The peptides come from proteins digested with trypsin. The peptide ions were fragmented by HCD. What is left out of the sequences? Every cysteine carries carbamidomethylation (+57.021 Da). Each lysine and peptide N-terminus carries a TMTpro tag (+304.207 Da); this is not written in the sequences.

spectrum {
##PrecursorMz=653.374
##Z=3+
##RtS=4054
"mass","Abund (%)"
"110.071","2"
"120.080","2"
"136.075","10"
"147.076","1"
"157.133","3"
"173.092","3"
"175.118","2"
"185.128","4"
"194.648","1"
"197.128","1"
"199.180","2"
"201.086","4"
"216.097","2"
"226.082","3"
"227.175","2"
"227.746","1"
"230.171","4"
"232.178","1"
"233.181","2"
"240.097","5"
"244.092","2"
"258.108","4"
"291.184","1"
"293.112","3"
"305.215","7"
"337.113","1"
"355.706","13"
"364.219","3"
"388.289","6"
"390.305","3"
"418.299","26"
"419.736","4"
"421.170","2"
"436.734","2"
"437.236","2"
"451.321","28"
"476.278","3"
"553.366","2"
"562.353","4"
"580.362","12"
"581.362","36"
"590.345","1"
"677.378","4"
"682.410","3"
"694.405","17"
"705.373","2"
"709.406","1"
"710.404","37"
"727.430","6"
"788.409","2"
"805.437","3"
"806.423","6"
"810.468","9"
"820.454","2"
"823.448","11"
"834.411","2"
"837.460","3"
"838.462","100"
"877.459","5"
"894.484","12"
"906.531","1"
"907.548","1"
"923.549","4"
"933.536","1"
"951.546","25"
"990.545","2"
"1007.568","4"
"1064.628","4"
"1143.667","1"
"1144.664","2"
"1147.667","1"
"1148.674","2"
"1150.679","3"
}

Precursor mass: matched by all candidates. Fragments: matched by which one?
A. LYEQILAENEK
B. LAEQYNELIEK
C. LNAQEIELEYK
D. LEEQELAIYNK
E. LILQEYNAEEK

Select A (LYEQILAENEK). The b and y ion matches total 12 for A, 3 for B, 2 for C, 2 for D and 6 for E.

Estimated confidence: 99%
Labelled peaks:
imm(Y)	136.075
internal LA-CO	157.133
internal AE-CO	173.092
internal LA	185.128
internal IL-CO	199.180
internal AE	201.086
internal EN-CO	216.097
internal EN-H2O	226.082
internal IL	227.175
internal EQ-H2O	240.097
internal EN	244.092
internal EQ	258.108
internal YE	293.112
whole tag	305.215
a(1)	390.305
b(1)	418.299
internal YEQ	421.170
y(1)	451.321
a(2)	553.366
y(2)-H2O	562.353
y(2)	580.362
b(2)	581.362
y(3)-NH3	677.378
a(3)	682.410
y(3)	694.405
b(3)	710.404
y(4)-H2O	805.437
y(4)-NH3	806.423
a(4)	810.468
b(4)-H2O	820.454
y(4)	823.448
b(4)	838.462
y(5)-NH3	877.459
y(5)	894.484
a(5)	923.549
b(5)-H2O	933.536
b(5)	951.546
y(6)-NH3	990.545
y(6)	1007.568
b(6)	1064.628